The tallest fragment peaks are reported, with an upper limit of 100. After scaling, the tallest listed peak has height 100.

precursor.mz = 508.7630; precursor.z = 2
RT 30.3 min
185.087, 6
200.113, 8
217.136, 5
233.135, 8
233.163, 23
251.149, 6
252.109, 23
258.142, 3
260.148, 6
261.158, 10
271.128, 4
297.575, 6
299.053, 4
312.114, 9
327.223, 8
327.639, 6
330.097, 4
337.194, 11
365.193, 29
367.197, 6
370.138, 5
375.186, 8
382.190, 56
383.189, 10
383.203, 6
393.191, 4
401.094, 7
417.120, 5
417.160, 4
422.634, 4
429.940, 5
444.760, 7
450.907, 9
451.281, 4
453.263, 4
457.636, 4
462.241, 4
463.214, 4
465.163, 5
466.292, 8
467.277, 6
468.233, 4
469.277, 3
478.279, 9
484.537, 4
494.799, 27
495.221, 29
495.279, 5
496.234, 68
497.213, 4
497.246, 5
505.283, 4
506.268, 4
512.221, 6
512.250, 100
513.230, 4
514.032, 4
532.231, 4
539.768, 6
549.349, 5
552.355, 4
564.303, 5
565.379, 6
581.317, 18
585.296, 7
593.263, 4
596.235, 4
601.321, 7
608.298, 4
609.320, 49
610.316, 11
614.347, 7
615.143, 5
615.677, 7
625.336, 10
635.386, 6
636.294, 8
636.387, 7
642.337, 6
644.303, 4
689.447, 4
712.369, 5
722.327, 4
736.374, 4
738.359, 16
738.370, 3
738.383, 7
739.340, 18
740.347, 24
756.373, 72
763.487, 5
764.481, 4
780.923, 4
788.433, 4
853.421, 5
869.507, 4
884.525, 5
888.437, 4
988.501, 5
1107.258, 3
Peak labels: a2+ (233.16), b2+ (261.16), int(IHN) (365.19), y3+ (375.19), int(MIH) (382.19), int(IHNL) (478.28), y4-NH3+ (495.22), int(MIHN) (496.23), b4+ (505.28), y4+ (512.25), y5-NH3+ (608.30), a5+ (614.35), y5+ (625.34), b5+ (642.34), y6-H2O+ (738.36), b6-H2O+ (738.37), y6-NH3+ (739.34), b6+ (756.37)
Rank 1: FIMIHNLE - firm
Modified residues: none
Molecular formula: C47H73N11O12S
Precursor error: -4.6 ppm
Matched intensity: 46%
Bonds covered: 5 of 7
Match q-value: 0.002
Protein: Cathepsin S (Ctss, O70370)
Position in protein: 66-73
Taxon: Mus musculus
Measured neutral mass: 1015.511 Da
Residues the ladder does not order: F1-I2, L7-E8

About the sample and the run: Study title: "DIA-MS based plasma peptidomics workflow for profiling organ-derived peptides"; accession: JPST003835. The sample originates from Mus musculus. Conditions of this sample: material: plasma; extract: endogenous peptide extract. Measurement was carried out with no protease digestion. Data were collected on timsTOF HT.